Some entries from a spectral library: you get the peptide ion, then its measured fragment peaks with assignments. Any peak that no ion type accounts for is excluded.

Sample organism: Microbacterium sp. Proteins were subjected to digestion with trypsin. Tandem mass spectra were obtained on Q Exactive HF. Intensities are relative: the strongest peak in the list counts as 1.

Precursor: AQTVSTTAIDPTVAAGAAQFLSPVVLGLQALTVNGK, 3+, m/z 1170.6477
(1408.854 1.000) [y14]
(1000.580 0.654) [y10]
(1495.885 0.615) [y15]
(518.293 0.365) [y5]
(1113.663 0.342) [y11]
(318.177 0.294) [y3]
(301.151 0.249) [b3]
(382.210 0.246) [b4-H2O]
(1608.969 0.245) [y16]
(702.418 0.197) [y7]
(283.140 0.195) [b3-H2O]
(742.375 0.166) [b8-H2O]
(1212.738 0.164) [y12]
(1756.036 0.162) [y17]
(296.196 0.151) [int(PVV)]
(873.469 0.147) [b9]
(830.469 0.142) [y8]
(855.453 0.132) [b9-H2O]
(417.247 0.130) [y4]
(760.385 0.125) [b8]
(988.492 0.109) [b10]
(631.376 0.105) [y6]
(943.554 0.097) [y9]
(400.219 0.096) [b4]
(671.339 0.094) [b7-H2O]
(271.139 0.081) [int(AAQ)]
(1884.105 0.076) [y18]
(689.345 0.047) [b7]
(370.207 0.044) [int(GLQA)]
(813.454 0.040) [y8-NH3]
(369.211 0.040) [int(PTVA)]
(409.281 0.039) [int(PVVL)]
(1285.665 0.038) [b13]
(1186.594 0.037) [b12]
(1267.658 0.035) [b13-H2O]
(1311.786 0.035) [y13]
(284.160 0.033) [int(SPV)]
(983.547 0.032) [y10-NH3]
(347.170 0.031) [int(AQF)]
(1427.723 0.030) [b15]
(970.480 0.029) [b10-H2O]
(487.253 0.029) [b5]
(261.158 0.028) [int(FL)]
(570.289 0.026) [b6-H2O]
(298.174 0.025) [int(PTV)]
(313.189 0.023) [int(LQA)]
(440.250 0.023) [int(PTVAA)]
(280.165 0.023) [int(PTV-H2O)]
Estimated probability: 0.99